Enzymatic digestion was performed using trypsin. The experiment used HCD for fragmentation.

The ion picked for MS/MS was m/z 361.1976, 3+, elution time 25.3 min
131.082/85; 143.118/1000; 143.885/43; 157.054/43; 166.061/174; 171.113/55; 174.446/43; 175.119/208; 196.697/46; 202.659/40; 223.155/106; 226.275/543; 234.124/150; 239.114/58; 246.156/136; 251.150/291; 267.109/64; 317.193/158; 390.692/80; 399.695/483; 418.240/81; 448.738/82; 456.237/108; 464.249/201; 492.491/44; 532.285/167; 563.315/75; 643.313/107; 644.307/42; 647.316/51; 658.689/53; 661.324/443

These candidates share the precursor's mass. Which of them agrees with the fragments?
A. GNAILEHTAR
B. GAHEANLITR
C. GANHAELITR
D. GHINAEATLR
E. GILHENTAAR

E
Ion matches (b and y): 2 for A, 1 for B, 1 for C, 1 for D and 9 for E.

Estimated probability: 99%
Explained peaks: y1 +R 175.12; y2 +A 246.16; y3 +A 317.19; y4 +T 418.24; y5 +N 532.29; y6 +E 661.32; y7 2+ +H 399.70; y8 2+ +L 456.24; b2 +GI 171.11; y6-H2O 643.31; y7-H2O 2+ 390.69; b6-NH3 647.32; a2 143.12; internal LH-CO 223.16; internal HE-CO 239.11; internal LH 251.15; internal HE 267.11